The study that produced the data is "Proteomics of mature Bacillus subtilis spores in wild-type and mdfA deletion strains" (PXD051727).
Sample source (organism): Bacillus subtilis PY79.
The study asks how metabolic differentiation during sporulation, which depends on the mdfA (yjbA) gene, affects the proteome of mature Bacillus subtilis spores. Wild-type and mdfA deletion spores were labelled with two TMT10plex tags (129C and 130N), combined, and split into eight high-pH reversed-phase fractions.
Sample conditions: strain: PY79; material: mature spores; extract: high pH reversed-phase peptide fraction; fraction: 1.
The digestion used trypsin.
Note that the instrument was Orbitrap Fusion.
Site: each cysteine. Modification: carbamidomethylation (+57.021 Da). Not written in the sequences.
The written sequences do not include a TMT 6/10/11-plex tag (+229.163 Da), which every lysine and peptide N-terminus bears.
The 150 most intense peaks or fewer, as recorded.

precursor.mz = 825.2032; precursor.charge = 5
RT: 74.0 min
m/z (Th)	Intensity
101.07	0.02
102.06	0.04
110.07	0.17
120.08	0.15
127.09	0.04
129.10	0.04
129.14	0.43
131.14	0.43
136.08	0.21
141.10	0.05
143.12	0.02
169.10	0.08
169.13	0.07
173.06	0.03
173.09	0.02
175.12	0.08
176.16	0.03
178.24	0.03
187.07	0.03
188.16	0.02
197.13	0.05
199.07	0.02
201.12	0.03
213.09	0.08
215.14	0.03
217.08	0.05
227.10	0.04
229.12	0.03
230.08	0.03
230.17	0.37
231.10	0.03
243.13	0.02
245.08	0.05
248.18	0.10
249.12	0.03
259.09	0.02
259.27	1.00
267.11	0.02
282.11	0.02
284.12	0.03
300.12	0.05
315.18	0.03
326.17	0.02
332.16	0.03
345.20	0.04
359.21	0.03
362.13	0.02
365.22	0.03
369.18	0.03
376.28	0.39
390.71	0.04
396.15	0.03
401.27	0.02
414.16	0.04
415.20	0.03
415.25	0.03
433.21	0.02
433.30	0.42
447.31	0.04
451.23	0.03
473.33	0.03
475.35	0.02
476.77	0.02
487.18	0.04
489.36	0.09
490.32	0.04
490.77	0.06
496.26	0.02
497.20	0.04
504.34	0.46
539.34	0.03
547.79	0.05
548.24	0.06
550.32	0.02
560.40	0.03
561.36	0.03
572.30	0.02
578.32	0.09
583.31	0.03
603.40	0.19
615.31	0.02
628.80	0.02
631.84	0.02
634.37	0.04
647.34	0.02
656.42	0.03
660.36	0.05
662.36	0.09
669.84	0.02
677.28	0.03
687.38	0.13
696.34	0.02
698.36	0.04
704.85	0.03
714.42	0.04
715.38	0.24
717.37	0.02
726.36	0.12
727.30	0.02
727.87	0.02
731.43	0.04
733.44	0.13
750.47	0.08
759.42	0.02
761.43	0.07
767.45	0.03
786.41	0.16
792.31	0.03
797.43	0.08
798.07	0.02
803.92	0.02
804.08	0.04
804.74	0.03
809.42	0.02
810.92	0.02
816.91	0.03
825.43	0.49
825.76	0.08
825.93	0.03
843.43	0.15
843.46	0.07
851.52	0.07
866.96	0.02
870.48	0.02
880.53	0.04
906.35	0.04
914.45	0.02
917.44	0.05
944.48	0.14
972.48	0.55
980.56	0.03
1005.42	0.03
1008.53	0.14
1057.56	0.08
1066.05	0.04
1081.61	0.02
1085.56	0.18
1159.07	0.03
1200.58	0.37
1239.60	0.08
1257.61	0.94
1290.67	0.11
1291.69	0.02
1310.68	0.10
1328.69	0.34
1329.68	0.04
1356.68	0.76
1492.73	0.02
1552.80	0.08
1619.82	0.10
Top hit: GQYHAGEIDGVPVPAYTDEDNVAPDSNTETFVAGK - confident
Modified residues: only the fixed ones | Elemental formula: C175[13C]8H275N43[15N]2O63 | Mass error: -2.7 ppm | From protein: Glucose-6-phosphate 1-dehydrogenase (zwf, P54547) | Residues: 288-322 | Organism: Bacillus subtilis | Neutral mass: 4120.980 Da | Order not shown by the fragments: G1-Q2, P12-V13, P14-N27
Marked peaks: b10 (1257.61), b11 (1356.68), b7 (972.48), y3 (504.34), reporter (131.14), reporter (129.14), y2 (433.30), y1 (376.28), whole tag (230.17), b9 (1200.58), a11 (1328.69), b4 (715.38), Imm-Y (136.08), y4 (603.40), b8 (1085.56), Imm-H (110.07), b5 (786.41), Imm-F (120.08), b6 (843.43), a7 (944.48), a4 (687.38), b3 (578.32), int(PD) (213.09), b13 (1552.80), y5 (750.47), a8 (1057.56), b10-H2O (1239.60), int(PA) (169.10), int(VP-CO) (169.13), y6 (851.52), int(PAYTD) (548.24), int(PDS) (300.12), int(DE) (245.08), int(VP) (197.13), int(PA-CO) (141.10), int(TD) (217.08), Imm-E (102.06), int(PDSN) (414.16), a11 isotope (1329.68), int(PAY) (332.16), int(ID) (229.12), int(TF) (249.12), int(EI-CO) (215.14), int(DN) (230.08), int(ID-CO) (201.12), b2 (415.25), int(APD) (284.12), int(TE) (231.10), int(PVPA) (365.22), int(PAYTDE) (677.28), b14-NH3++ (816.91), int(DGVP) (369.18), y7 (980.56), int(GE) (187.07), int(DG) (173.06), int(TD-H2O) (199.07), b11-H2O++ (669.84), int(PDS-H2O) (282.11), int(EI) (243.13), int(PAYT) (433.21), y8 (1081.61), a3 (550.32), Imm-Q (101.07)